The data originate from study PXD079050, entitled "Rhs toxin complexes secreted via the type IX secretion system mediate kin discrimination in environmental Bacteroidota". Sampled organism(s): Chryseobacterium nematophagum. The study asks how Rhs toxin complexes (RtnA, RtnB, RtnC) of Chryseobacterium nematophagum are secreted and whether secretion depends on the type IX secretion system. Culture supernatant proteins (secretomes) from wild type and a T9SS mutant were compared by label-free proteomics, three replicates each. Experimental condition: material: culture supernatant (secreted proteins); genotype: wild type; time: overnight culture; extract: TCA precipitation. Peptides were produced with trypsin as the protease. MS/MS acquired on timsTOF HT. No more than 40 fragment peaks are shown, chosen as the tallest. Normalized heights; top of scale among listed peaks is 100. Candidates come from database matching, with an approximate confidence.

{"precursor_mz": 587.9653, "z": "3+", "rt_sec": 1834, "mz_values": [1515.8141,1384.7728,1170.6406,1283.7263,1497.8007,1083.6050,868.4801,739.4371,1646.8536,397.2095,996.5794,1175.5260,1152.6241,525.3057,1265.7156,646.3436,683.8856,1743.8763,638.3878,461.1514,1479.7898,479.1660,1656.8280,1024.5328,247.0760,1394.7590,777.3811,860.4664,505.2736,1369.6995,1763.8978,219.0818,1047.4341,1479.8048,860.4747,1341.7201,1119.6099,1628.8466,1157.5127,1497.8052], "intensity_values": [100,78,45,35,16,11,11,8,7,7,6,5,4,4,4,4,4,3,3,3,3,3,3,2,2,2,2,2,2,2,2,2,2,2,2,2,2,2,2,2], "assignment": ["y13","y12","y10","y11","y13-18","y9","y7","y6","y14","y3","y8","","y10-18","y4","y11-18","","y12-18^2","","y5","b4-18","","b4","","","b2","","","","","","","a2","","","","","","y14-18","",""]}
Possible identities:
* DMMTISSKETLKSYK	0.99
Modifications: none; Elemental formula: C75H128N18O26S2; Theoretical neutral mass: 1760.8689 Da; Precursor mass error: +3.0 ppm; Intensity explained: 88%; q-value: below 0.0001; Observed mass: 1760.874 Da; Order not fixed by the main ion series: S13-K15